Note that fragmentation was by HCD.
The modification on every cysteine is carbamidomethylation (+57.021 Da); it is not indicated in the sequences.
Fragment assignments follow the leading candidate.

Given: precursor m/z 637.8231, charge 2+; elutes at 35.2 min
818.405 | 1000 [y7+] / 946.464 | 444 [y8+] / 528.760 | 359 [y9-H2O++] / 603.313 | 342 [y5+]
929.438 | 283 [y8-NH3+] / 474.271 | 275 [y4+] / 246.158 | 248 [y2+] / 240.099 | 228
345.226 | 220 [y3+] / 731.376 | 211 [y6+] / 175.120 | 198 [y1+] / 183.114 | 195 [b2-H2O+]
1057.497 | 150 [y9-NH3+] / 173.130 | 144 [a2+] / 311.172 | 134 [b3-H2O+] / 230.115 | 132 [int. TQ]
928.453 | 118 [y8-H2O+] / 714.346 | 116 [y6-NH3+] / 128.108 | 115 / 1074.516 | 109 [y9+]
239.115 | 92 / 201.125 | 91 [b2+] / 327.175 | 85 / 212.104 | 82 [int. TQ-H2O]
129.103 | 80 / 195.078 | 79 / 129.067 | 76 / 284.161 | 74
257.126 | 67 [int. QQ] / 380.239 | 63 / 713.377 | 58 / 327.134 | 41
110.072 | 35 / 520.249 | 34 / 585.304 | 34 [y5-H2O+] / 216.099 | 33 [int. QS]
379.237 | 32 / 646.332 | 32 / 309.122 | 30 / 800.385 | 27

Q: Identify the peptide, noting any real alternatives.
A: VTQQSQEEVAR - 99%